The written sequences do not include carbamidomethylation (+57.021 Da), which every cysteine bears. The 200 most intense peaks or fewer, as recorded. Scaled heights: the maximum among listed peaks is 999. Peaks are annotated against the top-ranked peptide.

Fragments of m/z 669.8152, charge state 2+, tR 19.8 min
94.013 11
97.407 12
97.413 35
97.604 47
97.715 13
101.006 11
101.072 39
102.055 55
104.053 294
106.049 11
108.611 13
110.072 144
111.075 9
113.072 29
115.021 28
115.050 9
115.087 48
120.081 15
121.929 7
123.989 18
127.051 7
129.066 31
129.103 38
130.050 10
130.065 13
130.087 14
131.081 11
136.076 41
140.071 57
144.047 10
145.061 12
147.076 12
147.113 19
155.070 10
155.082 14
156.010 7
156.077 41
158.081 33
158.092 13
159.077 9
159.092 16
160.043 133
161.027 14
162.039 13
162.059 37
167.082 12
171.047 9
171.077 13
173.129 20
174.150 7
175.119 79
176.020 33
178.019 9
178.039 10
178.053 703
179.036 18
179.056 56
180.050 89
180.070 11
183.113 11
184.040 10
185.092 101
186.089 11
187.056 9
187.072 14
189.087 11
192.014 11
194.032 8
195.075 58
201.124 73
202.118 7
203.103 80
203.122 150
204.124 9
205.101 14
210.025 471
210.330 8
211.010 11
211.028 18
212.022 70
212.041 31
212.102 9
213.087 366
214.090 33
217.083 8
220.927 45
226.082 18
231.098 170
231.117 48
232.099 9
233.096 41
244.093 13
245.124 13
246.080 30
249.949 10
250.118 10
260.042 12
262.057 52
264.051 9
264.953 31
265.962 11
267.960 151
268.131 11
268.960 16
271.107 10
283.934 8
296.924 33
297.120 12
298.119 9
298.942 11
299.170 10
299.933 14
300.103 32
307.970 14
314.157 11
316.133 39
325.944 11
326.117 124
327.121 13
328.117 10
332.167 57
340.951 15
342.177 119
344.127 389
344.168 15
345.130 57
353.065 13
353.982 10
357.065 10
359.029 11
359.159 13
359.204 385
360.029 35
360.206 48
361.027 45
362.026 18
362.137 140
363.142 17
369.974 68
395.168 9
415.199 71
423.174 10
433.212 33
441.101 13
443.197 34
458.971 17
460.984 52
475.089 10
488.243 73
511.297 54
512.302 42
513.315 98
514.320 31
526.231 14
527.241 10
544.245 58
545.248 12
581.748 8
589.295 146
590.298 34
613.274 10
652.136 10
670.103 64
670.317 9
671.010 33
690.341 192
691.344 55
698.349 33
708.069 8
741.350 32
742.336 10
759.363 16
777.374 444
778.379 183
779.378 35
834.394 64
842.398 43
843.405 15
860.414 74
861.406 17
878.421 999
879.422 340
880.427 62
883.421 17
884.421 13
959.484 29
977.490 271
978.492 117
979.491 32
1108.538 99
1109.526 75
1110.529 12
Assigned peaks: y1 +R = 175.119 | y3 +PS = 359.204 | y4 +E = 488.243 | y5 +T = 589.295 | y6 +T = 690.341 | y7 +S = 777.374 | y8 +T = 878.421 | y9 +V = 977.490 | y10 +M = 1108.538 | b2 +ET = 231.098 | b3 +M = 362.137 | y1-NH3 = 158.092 | y2-NH3 = 245.124 | y3-NH3 = 342.177 | y7-H2O = 759.363 | y8-H2O = 860.414 | y9-H2O = 959.484 | b2-H2O = 213.087 | b3-H2O = 344.127 | b4-H2O = 443.197 | b5-H2O = 544.245 | a1 = 102.055 | a2 = 203.103 | int(PS-H2O) = 167.082 | int(TS-H2O) = 171.077 | int(VT-CO) = 173.129 | int(VT-H2O) = 183.113 | int(PS) = 185.092 | int(TS) = 189.087 | int(VT) = 201.124 | int(MV-CO) = 203.122 | int(TM-CO) = 205.101 | int(MV) = 231.117 | int(TM) = 233.096 | int(TMVT) = 433.212 | imm M = 104.053 | int(MV-CO) M+1 = 204.124 | b2-H2O M+1 = 214.090 | b2 M+1 = 232.099 | b3-H2O M+1 = 345.130 | y3 M+1 = 360.206 | b3 M+1 = 363.142 | b5-H2O M+1 = 545.248 | y5 M+1 = 590.298 | y6 M+1 = 691.344 | y7 M+1 = 778.379 | y7 M+2 = 779.378 | y8 M+1 = 879.422 | y8 M+2 = 880.427 | y9 M+1 = 978.492 | y9 M+2 = 979.491
First choice: ETMVTSTTEPSR (near certain, 99%)
Formula: C53H91N15O23S
Calculated monoisotopic mass: 1337.6133 Da
Precursor mass error: +1.9 ppm
Matched intensity: 56%
Source protein: Glucosidase 2 subunit beta (PRKCSH, P14314)
Position in protein: 488-499
Taxon: Homo sapiens
Measured neutral mass: 1337.616 Da
Stretches of unproven order: E1-T2, P10-S11

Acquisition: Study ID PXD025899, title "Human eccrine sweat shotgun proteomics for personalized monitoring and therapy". The sample originates from Homo sapiens. Experimental condition: run type: pooled QC. Proteins were digested with trypsin. Fragmentation by HCD; spectra measured on Q Exactive Plus.